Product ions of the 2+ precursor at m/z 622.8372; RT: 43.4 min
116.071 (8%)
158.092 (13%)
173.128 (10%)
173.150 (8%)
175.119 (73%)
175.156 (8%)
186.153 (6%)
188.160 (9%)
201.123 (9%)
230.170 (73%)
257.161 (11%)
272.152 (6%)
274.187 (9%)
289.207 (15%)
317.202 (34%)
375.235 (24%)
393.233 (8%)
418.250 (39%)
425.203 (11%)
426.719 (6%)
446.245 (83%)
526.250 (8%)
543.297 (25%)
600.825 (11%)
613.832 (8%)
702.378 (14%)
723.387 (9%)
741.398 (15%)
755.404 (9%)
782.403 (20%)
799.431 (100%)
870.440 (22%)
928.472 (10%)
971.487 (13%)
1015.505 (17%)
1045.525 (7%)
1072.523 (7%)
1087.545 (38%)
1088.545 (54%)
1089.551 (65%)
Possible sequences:
- (tmt)-SEPPTETVR	99%
Modified residues: a TMT 6/10/11-plex tag on the N-terminus; Chemical formula: C50[13C]4H90N13[15N]O19; Theoretical neutral mass: 1243.6611 Da; Precursor mass error: -1.0 ppm; Cleavages seen: 7 of 8; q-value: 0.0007; Taxon: Bos taurus; Precursor neutral mass: 1243.660 Da; Cleavage: one end was not made by the enzyme
Identified fragments:
158.092  y1-NH3
173.128  int TV-CO
175.119  y1
201.123  int TV
230.170  whole tag
257.161  y2-NH3
274.187  y2
289.207  a1
317.202  b1
375.235  y3
418.250  a2
425.203  int EPPT
446.245  b2
526.250  int PPTET
543.297  b3
613.832  precursor-H2O^2
702.378  y6
723.387  b5-H2O
741.398  b5
782.403  y7-NH3
799.431  y7
870.440  b6
928.472  y8
971.487  b7

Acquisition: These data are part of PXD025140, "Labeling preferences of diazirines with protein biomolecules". Biological source: Homo sapiens. Conditions of this sample: strain: SK-N-SH; material: cells; extract: streptavidin enrichment of probe-labelled proteins, tryptic peptides; fraction: fraction 1. The protein sample was treated with trypsin for digestion. Data were collected with HCD fragmentation on Orbitrap Fusion.